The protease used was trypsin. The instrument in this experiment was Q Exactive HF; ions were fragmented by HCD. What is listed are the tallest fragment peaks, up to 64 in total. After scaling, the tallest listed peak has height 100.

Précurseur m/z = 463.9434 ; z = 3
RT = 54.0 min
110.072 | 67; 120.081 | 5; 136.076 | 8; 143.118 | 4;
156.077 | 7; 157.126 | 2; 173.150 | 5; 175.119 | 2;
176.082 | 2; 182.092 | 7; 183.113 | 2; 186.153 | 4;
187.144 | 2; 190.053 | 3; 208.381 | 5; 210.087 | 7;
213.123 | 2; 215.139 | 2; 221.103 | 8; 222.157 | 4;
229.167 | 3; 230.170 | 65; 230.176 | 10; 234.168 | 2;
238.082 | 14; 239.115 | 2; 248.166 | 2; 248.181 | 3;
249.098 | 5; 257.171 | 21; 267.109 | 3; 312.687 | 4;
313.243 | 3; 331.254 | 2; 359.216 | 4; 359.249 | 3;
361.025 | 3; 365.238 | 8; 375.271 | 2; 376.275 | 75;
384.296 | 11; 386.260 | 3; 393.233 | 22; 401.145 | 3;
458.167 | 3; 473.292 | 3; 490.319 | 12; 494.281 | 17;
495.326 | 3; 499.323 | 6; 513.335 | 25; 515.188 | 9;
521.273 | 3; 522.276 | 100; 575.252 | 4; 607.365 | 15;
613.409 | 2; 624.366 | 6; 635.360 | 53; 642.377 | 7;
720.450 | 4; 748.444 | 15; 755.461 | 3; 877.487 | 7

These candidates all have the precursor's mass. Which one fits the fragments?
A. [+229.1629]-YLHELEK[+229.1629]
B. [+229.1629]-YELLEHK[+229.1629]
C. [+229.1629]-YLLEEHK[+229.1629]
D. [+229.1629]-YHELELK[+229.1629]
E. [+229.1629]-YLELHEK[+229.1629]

Answer: B
How many b and y ions does each candidate match? 2 for A, 10 for B, 7 for C, 2 for D and 6 for E.

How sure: 99%
Peak labels: 522.276 [b2] | 376.275 [y1] | 110.072 [imm H] | 230.170 [cleaved tag] | 635.360 [b3] | 513.335 [y2] | 393.233 [b1] | 257.171 [y2++] | 494.281 [a2] | 607.365 [a3] | 748.444 [b4] | 136.076 [imm Y] | 365.238 [a1] | 642.377 [y3] | 877.487 [b5] | 624.366 [y3-H2O] | 249.098 [internal-EH-H2O] | 312.687 [y3-H2O++] | 720.450 [a4] | 267.109 [internal-EH] | 495.326 [y2-H2O] | 359.249 [y1-NH3] | 755.461 [y4] | 239.115 [internal-EH-CO]